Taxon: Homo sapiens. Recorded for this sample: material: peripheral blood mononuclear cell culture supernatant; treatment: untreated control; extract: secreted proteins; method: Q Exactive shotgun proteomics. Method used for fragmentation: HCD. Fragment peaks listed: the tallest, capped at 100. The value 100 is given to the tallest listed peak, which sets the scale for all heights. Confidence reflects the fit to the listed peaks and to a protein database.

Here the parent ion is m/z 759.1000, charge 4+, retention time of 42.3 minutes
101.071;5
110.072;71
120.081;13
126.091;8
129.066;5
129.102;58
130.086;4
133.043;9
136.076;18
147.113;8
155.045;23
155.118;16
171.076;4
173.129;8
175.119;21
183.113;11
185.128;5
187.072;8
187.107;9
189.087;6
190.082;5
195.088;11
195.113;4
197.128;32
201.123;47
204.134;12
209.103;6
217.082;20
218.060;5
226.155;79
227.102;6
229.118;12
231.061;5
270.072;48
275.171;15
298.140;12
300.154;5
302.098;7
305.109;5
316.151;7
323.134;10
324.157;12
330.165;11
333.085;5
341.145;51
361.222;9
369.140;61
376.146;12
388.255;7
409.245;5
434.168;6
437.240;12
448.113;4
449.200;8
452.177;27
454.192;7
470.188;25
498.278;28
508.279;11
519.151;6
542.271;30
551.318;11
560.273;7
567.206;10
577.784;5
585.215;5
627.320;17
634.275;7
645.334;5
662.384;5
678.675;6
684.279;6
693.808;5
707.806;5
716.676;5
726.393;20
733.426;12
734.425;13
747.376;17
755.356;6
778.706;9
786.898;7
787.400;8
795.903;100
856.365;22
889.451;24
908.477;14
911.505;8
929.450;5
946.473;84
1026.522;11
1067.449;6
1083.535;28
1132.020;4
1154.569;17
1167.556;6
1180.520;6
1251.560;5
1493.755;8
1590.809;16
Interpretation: (+42.01)-NDVTDIADDGC(+57.02)PKPPEIAHGYVEHSVR - 0.90
Mods: acetylation on the N-terminus and carbamidomethylation on C11 | Precursor error: -7.4 ppm | Cleavages seen: 15 of 26 | Taxon: Homo sapiens | Precursor neutral mass: 3032.371 Da
Assigned peaks:
y14^2	795.903
y8	946.473
immonium H	110.072
y9^2	542.271
y9	1083.535
y4	498.278
y7	889.451
y1	175.119
y6	726.393
immonium Y	136.076
y10	1154.569
y13^2	747.376
y5	627.320
y14	1590.809
y16^2	908.477
int(DVT-H2O)	298.140
int(PPE)	324.157
int(PPEI)	437.240
int(PPEIA)	508.279
int(TDI)	330.165
y21^3	778.706
immonium C(cam)	133.043
y3	361.222
y14-NH3^2	787.400
int(GYVE)	449.200
y13	1493.755
y14-H2O^2	786.898
int(DVT)	316.151
b4-H2O	454.192
int(ADD)	302.098
y21^2	1167.556
int(DGC(+57.02))	333.085
y10^2	577.784
int(DIA)	300.154
a1	129.066
y8-NH3	929.450
int(PPEIAH)	645.334
int(PKPPEI)	662.384
y19^3	716.676
int(DDGC(+57.02))	448.113
y20^2	1132.020